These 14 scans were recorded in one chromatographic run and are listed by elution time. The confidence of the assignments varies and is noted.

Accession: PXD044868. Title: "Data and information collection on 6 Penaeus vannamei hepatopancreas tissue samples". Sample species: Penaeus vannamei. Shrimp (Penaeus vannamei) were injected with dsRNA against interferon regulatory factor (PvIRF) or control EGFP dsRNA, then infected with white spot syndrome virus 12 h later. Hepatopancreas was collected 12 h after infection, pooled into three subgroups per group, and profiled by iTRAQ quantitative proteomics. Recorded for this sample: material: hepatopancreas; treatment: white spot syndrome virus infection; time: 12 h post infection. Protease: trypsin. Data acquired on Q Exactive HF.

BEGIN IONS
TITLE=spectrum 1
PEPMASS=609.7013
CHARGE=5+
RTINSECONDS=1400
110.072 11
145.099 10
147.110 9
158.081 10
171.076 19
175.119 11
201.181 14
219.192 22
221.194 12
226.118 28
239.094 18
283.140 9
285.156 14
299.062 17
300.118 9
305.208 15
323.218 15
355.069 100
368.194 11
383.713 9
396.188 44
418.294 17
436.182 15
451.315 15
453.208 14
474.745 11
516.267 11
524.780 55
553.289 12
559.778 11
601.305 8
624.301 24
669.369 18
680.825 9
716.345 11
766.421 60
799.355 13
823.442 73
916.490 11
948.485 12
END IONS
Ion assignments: y9 (823.442); y8 (766.421); y11++ (524.780); internal-PP[+15.9949]GQ (396.188); internal-PQ (226.118); b9++ (624.301); internal-P[+15.9949]G (171.076); y7 (669.369); internal-P[+15.9949]GPQG (453.208); internal-GVAG (285.156); b6 (948.485); y12++ (553.289); y11-NH3++ (516.267); y1 (175.119); b6++ (474.745); b8++ (559.778); b11++ (716.345); b10++ (680.825); internal-GEP[+15.9949] (300.118); internal-GPQ (283.140); y8++ (383.713); y13-NH3++ (601.305)
Proposed sequence: [+304.2054]-RGEP[+15.9949]GMP[+15.9949]GEP[+15.9949]APP[+15.9949]GQP[+15.9949]GPQGPP[+15.9949]GVAGPR, very weak

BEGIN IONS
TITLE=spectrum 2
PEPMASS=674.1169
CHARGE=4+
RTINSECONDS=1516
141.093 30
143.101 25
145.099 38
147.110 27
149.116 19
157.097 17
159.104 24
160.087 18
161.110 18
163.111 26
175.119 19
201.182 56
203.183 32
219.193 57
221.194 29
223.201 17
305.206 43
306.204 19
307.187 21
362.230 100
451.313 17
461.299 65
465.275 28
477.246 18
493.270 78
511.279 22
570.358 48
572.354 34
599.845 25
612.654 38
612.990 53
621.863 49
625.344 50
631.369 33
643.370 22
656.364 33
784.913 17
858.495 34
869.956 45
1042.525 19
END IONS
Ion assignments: b1 (362.230); b2 (461.299); y16+++ M+1 (612.990); y15++ (869.956); y16+++ (612.654); b7 (858.495); b4 (631.369); y9++ (599.845); y1 (175.119); y13++ (784.913)
Proposed sequence: [+304.2054]-GVP[+15.9949]GVAGPP[+15.9949]GPSGEP[+15.9949]GPK[+304.2054]GPP[+15.9949]GR, very weak

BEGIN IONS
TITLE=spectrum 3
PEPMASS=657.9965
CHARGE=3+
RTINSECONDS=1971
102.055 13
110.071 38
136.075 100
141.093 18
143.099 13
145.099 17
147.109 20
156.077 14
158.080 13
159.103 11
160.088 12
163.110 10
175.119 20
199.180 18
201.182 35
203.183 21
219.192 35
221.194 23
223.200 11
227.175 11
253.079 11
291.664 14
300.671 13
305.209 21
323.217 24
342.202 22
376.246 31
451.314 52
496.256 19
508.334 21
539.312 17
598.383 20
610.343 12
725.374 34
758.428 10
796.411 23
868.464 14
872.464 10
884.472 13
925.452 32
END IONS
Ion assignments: imm Y (136.075); y1 (451.314); b4 (725.374); b6 (925.452); b1 (376.246); b5 (796.411); cleaved tag (305.209); y2 (598.383); b2 (539.312); imm E (102.055); y5 (884.472); b3 (610.343)
Proposed sequence: [+304.2054]-AYAN[+0.9840]AEYGNN[+0.9840]FK[+304.2054], weak; or [+304.2054]-AYAN[+0.9840]AEYGN[+0.9840]NFK[+304.2054], weak
Protein match: Beta-1,3-glucan binding protein (C7M84_011250, A0A423T1V1); Residues: 1363-1374

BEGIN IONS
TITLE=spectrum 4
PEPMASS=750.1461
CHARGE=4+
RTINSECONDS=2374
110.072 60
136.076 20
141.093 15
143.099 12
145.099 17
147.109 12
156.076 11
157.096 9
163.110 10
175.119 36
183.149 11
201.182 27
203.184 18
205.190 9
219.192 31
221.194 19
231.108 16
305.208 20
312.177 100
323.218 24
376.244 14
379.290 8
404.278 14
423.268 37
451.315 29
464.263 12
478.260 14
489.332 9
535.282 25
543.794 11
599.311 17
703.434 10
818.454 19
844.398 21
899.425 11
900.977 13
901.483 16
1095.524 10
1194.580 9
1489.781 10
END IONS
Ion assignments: y2 (312.177); imm H (110.072); y1 (175.119); b7++ (535.282); b5 (818.454); b8++ (599.311); y15++ M+1 (901.483); b6++ (478.260); y15++ (900.977); b4 (703.434); b11-NH3 (1489.781); b2 (489.332)
Proposed sequence: [+304.2054]-ALVDDHNQPIVN[+0.9840]NFRPPQPLN[+0.9840]HR, very weak; or [+304.2054]-ALVDDHNQPIVNN[+0.9840]FRPPQPLN[+0.9840]HR, very weak; or [+304.2054]-ALVDDHNQPIVNNFRPPQ[+0.9840]PLN[+0.9840]HR, very weak

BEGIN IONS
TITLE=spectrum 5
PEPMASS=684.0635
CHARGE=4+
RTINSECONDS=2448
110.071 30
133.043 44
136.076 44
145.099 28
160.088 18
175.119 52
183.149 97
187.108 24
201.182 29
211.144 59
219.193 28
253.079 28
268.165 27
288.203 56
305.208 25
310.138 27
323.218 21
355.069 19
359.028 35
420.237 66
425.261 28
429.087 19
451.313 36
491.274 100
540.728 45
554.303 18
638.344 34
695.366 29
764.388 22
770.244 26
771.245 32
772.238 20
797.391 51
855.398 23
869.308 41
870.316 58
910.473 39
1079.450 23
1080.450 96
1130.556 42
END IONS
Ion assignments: b2 (491.274); b1 (420.237); y2 (288.203); y1 (175.119); y6 (797.391); imm C(cam) (133.043); imm Y (136.076); y9 (1130.556); y7 (910.473); b3 (638.344); imm H (110.071); b4 (695.366); y3 (425.261); b5 (855.398); y4 (554.303)
Proposed sequence: [+304.2054]-N[+0.9840]AFGC[+57.0215]FDENNQGYINEEHLR at M+1, strong
PTMs: an iTRAQ 8-plex tag on the N-terminus, deamidation on N1 and carbamidomethylation on C5; Molecular formula: C110[13C]7H170N33[15N]O40S; Protein match: Putative myosin regulatory light chain 2 smooth muscle (C7M84_016912, A0A423SLL0); Residues: 105-124

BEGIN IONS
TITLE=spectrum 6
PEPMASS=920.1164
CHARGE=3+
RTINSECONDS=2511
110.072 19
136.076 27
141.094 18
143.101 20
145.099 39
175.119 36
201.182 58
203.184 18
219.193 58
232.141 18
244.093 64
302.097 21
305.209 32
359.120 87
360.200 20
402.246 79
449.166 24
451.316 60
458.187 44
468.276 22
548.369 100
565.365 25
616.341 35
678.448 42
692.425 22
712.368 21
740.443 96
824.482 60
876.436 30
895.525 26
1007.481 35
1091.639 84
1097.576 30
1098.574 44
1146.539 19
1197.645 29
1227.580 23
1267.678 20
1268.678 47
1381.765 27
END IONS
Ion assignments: none
Proposed sequence: no peptide assigned

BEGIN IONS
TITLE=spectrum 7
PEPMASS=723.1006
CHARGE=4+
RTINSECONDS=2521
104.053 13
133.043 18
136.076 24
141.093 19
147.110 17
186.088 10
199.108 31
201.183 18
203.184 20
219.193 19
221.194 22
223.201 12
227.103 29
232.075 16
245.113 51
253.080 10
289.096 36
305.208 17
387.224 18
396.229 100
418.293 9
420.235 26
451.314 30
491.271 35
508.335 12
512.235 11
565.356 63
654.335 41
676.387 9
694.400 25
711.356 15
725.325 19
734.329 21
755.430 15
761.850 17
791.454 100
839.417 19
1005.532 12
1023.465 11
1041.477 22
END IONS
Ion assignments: y5++ (396.229); y5 (791.454); y3 (565.356); b3 (654.335); internal-C[+57.0215]AG (289.096); b2 (491.271); internal-PE-CO (199.108); y1 (451.314); internal-PE (227.103); b1 (420.235); y4 (694.400); imm Y (136.076); b5 (839.417); y5-H2O++ (387.224); imm C(cam) (133.043); cleaved tag (305.208); internal-C[+57.0215]A (232.075); b4 (711.356); imm M (104.053); y2 (508.335); b7 (1023.465); y4-H2O (676.387)
Proposed sequence: [+304.2054]-DAYGQS[-18.0106]DIEDSMIC[+57.0215]AGVPEGGK[+304.2054], very weak; or [+304.2054]-DAYGQSDIEDS[-18.0106]MIC[+57.0215]AGVPEGGK[+304.2054], very weak; or [+304.2054]-DAYGQSD[-18.0106]IEDSMIC[+57.0215]AGVPEGGK[+304.2054], very weak; or [+304.2054]-DAYGQSDIED[-18.0106]SMIC[+57.0215]AGVPEGGK[+304.2054], very weak

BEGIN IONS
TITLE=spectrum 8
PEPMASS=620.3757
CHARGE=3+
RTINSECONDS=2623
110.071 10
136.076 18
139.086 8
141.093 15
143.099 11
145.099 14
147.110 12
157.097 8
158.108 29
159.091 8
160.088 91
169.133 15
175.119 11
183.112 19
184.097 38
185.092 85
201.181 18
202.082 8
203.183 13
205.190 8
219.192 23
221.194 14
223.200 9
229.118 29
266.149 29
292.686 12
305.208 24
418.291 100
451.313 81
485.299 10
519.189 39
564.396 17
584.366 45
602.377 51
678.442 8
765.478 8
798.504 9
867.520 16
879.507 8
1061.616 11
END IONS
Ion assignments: b1 (418.291); y1 (451.313); b3 (602.377); b3-H2O (584.366); internal-PVS[-18.0106] (266.149); cleaved tag (305.208); y2 (564.396); b6 (867.520); y7 (1061.616); b5 (798.504); y5 (879.507); y4 (765.478); y3 (678.442)
Proposed sequence: [+304.2054]-LPSPVS[-18.0106]LNSNIK[+304.2054], strong
PTMs: an iTRAQ 8-plex tag on the N-terminus, dehydration on S6 and an iTRAQ 8-plex tag on K12; Molecular formula: C70[13C]14H143N21[15N]2O23

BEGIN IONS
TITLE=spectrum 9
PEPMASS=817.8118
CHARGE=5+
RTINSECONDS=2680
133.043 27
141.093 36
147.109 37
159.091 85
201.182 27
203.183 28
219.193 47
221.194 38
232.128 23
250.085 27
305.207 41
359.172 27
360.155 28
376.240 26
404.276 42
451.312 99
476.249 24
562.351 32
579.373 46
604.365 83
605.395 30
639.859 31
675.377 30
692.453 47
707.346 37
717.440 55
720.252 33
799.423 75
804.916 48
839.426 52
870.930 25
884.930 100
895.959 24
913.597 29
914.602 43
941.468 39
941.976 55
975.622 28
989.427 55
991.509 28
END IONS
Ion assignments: b15++ (884.930); y1 (451.312); imm W (159.091); b3 (604.365); b4 (717.440); b16++ M+1 (941.976); b14++ (804.916); y3 (692.453); y2 (579.373); b16++ (941.468); y2-NH3 (562.351); b10++ (639.859); b11++ (675.377); y6 (975.622); imm C(cam) (133.043)
Proposed sequence: [+304.2054]-AIDIPAQGHAASGDC[+57.0215]IVSGWGTTSEGGSTPSVLQK[+304.2054] + a sodium ion in place of a proton (+21.982 Da) (site open), weak

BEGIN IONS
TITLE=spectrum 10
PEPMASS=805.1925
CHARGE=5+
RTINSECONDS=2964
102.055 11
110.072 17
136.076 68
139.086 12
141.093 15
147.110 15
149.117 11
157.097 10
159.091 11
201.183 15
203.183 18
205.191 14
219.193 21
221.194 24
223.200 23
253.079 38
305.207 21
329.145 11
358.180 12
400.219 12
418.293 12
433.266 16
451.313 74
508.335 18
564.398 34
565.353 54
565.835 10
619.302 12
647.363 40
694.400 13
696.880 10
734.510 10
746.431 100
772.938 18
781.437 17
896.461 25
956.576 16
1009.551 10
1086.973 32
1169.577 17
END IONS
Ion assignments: b4 (746.431); y1 (451.313); imm Y (136.076); y3 (565.353); b3 (647.363); y6 (896.461); y2 (508.335); y8 (1169.577); y5 (781.437); b6 (956.576); b1 (433.266); y4 (694.400); internal-PIM[+15.9949] (358.180); internal-VGN[+0.9840]G (329.145); imm E (102.055); internal-VG (157.097); y7 (1009.551)
Proposed sequence: [+304.2054]-QVDVPIM[+15.9949]TNDDC[+57.0215]NAVYGIVGN[+0.9840]GVVC[+57.0215]IDSEGGK[+304.2054] at M+1, very weak; or [+304.2054]-QVDVPIM[+15.9949]TNDDC[+57.0215]N[+0.9840]AVYGIVGN[+0.9840]GVVC[+57.0215]IDSEGGK[+304.2054], very weak; or [+304.2054]-QVDVPIM[+15.9949]TN[+0.9840]DDC[+57.0215]NAVYGIVGN[+0.9840]GVVC[+57.0215]IDSEGGK[+304.2054], very weak; or [+304.2054]-QVDVPIM[+15.9949]TN[+0.9840]DDC[+57.0215]NAVYGIVGNGVVC[+57.0215]IDSEGGK[+304.2054] at M+1, very weak

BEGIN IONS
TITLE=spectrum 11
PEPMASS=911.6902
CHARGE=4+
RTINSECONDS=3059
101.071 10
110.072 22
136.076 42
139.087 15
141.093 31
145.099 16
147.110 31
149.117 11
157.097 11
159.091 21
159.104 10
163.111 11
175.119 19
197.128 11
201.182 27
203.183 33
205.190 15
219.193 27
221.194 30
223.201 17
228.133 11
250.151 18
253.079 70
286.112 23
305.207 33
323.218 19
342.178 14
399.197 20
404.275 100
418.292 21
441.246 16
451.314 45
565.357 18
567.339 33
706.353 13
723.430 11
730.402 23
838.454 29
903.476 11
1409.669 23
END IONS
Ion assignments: y1 (451.314); imm Y (136.076); y6 (838.454); y3 (565.357); b4 (441.246); b3 (342.178); y5 (723.430); b2 (228.133); a1 (101.071)
Proposed sequence: QVNVPVMTNNDC[+57.0215]DSVYGIVGDGVVC[+57.0215]IDGTGGK[+304.2054], weak

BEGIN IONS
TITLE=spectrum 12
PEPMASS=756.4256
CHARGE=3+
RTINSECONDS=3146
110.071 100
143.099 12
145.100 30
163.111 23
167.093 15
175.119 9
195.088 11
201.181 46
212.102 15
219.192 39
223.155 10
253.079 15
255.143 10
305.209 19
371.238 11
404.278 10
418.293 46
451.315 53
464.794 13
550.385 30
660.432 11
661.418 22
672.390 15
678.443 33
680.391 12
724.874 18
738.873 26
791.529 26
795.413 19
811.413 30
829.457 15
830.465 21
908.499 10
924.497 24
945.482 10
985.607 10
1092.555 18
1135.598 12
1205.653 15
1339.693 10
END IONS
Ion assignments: none
Proposed sequence: unidentified

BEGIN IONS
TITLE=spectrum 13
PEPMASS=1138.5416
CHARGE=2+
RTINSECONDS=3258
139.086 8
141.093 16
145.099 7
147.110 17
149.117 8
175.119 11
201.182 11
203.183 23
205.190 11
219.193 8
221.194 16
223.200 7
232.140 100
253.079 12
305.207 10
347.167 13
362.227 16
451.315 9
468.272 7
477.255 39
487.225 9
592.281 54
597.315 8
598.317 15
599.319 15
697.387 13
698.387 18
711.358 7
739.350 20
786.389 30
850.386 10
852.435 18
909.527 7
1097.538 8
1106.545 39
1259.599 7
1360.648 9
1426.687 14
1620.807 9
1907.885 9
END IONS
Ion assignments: y2 (232.140); b3 (592.281); b2 (477.255); parent-CH4SO++ (1106.545); y7-CH4SO (786.389); b4 (739.350); b5 (852.435); b1 (362.227); b11 (1426.687); y3 (347.167); y1 (175.119); y7 (850.386); y13-CH4SO (1360.648); y5-CH4SO (487.225); b8 (1097.538); a4 (711.358); y12-CH4SO (1259.599)
Proposed sequence: [+304.2054]-GDDFLTSGTLDLWGM[+15.9949]N[+0.9840]GR, moderate; or [+304.2054]-GDDFLTSGTLDLW[+15.9949]GMN[+0.9840]GR, very weak

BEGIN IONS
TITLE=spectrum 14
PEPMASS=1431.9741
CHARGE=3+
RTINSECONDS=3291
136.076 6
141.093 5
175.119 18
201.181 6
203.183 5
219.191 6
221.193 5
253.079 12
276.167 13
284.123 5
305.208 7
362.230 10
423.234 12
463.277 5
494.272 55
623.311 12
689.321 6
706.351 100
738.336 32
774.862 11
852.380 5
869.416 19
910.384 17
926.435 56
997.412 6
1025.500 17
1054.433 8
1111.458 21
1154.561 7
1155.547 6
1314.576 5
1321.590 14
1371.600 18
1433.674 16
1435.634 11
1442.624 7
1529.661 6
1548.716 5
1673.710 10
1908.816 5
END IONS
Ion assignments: y6 (706.351); y8 (926.435); y4 (494.272); b4 (738.336); b9 (1111.458); y7 (869.416); y12 (1371.600); y1 (175.119); b6 (910.384); y9 (1025.500); b11 (1321.590); y2 (276.167); b3 (623.311); y3 (423.234); b12 (1435.634); y16 (1673.710); b1 (362.230); b8 (1054.433); y10 (1154.561); y13 (1442.624); imm Y (136.076); b7 (997.412); y14 (1529.661); y6-NH3 (689.321); internal-PDA (284.123); b13 (1548.716); y11 (1314.576); y7-NH3 (852.380); b2 (463.277)
Proposed sequence: [+304.2054]-GTC[+57.0215]N[+0.9840]GDSGGPLNLNGMTYGITSFGSSAGC[+57.0215]EVGYPDAFTR at M+1, weak; or [+304.2054]-GTC[+57.0215]N[+0.9840]GDSGGPLNLN[+0.9840]GMTYGITSFGSSAGC[+57.0215]EVGYPDAFTR, very weak
Protein match: Chymotrypsin BII (P36178); Residues: 217-255